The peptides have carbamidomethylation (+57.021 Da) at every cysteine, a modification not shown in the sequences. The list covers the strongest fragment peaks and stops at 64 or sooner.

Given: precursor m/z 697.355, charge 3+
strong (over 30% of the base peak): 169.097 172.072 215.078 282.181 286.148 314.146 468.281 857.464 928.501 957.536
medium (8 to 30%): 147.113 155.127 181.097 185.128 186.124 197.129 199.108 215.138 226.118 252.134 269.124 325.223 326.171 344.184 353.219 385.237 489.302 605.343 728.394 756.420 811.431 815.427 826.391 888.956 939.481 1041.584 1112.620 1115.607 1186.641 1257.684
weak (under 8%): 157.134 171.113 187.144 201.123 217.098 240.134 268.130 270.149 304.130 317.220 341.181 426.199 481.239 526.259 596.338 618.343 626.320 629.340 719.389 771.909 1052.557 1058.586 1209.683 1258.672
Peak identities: 147.113 y(1)+, 215.078 b(2)+, 286.148 a(3)+, 314.146 b(3)+, 317.220 y(3)+, 341.181 internal PTAA, 489.302 y(5)+, 618.343 y(6)+, 629.340 y(13)++, 719.389 y(15)-H2O++, 728.394 y(15)++, 771.909 y(16)++, 815.427 y(17)++, 888.956 y(18)++, 957.536 y(9)+, 1058.586 y(10)+, 1115.607 y(11)+, 1186.641 y(12)+, 1257.684 y(13)+
Top hit: [+43.0058]-GNVFSSPTAAGTPNKETAGLK
Match probability: 99%
Monoisotopic mass: 2089.0440 Da; Protein: Caldesmon (CALD1, Q05682); Precursor neutral mass: 2089.043 Da; Residues the ladder does not order: G1-N2, P7-T8, P13-K15, T17-A18, G19-L20

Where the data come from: Derived from Homo sapiens. Enzymatic digestion was performed using trypsin. These are HCD spectra.